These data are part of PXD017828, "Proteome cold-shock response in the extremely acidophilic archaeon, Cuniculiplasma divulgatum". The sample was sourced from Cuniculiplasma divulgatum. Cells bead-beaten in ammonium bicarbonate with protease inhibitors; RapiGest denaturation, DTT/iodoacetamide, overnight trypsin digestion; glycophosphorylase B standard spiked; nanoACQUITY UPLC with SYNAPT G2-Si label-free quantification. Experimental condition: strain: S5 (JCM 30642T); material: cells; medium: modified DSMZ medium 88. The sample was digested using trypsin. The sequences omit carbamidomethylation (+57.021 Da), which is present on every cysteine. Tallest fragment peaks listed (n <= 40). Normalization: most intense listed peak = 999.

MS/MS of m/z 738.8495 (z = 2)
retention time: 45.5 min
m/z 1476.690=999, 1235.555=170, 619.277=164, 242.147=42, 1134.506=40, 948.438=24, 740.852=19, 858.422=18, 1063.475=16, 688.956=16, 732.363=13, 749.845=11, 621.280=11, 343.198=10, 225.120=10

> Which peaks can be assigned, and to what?
619.28 [y(5)] | 732.36 [y(6)] | 948.44 [y(8)] | 1063.48 [y(9)] | 1134.51 [y(10)] | 1235.56 [y(11)] | 242.15 [b(2)] | 343.20 [b(3)] | 858.42 [b(8)] | 225.12 [b(2)-NH3] | 1476.69 [precursor]

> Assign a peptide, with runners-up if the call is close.
LQTADSEIPMEDK
Confidence: near certain

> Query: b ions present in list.
b2, b3 and b8.

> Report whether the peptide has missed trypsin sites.
Count: 0.

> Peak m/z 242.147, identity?
m/z 242.147 is labelled b(2), which refers to the first 2 residues (LQ), charge 1+.

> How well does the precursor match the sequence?
From the calculated m/z, 738.8480, an error of +2.1 ppm follows.